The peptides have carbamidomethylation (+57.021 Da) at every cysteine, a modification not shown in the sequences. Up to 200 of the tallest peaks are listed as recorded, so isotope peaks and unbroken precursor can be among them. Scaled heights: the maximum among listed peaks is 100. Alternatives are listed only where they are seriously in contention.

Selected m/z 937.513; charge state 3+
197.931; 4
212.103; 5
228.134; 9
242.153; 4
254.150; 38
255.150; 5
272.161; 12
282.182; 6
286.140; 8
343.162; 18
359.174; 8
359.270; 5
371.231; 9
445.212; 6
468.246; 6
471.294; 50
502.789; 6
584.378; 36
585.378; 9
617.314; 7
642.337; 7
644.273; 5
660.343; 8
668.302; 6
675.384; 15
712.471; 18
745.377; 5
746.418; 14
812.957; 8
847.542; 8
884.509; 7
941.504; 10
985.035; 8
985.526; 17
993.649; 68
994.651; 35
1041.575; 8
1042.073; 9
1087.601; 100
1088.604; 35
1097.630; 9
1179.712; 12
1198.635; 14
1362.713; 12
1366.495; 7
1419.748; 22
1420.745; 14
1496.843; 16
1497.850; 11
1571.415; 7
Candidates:
1. GTIVMNLLSDAAQSETWPAIKPQLVK	highly likely
Modifications: none
Chemical formula: C126H208N32O38S
Protein match: Ketol-acid reductoisomerase, mitochondrial (FUG_LOCUS35183, A0A4E9E472)
Residues: 161-186
Organism: Gibberella zeae
Order not shown by the fragments: G1-I3, M5-L7, D10-A12, S14-T16, P18-I20, P22-Q23, L24-K26
Peaks accounted for:
993.649 → y9
254.150 → b3-18
584.378 → y5
994.651 → y9 13C
712.471 → y6
1496.843 → y13
1179.712 → y10
272.161 → b3
1497.850 → y13 13C
941.504 → y17^2+
371.231 → b4
585.378 → y5 13C
1042.073 → y19^2+ 13C
1041.575 → y19^2+
359.174 → int(MNL)
812.957 → y14^2+
985.035 → y18^2+
282.182 → int(PAI)
359.270 → y3
255.150 → b3-18 13C

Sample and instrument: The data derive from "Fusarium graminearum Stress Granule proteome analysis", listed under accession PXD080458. Sample from Fusarium graminearum. Sample details: extract: stress granule-enriched fraction. Protein cleavage by trypsin. Spectrometer: Q Exactive.